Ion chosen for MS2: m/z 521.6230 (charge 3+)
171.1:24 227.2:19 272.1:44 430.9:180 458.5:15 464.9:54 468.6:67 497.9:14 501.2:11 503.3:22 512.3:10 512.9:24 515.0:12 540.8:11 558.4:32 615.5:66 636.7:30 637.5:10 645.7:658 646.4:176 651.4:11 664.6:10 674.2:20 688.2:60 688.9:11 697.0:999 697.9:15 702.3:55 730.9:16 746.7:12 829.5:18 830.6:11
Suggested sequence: AVYNSILNK[Carbamidomethyl]LENK (prob. 70%)
Measured neutral mass: 1561.847 Da
Identified fragments: 697.0 (y11^2) | 615.5 (y10^2) | 464.9 (y11^3) | 558.4 (y9^2) | 171.1 (b2) | 503.3 (y4)

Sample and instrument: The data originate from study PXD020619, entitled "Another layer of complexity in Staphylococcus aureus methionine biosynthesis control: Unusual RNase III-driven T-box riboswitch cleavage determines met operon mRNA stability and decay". Sampled organism(s): Staphylococcus aureus subsp. aureus str. Newman. Experimental condition: strain: Newman; material: cells; medium: chemically defined medium without methionine; treatment: methionine addition after methionine deprivation; dose: 10 mM methionine; time: 240 min after methionine addition; method: Orbitrap Elite, label-free. Proteins were proteolysed with trypsin. Fragmentation = CID. MS2 resolution: low (0.5 m/z tolerance).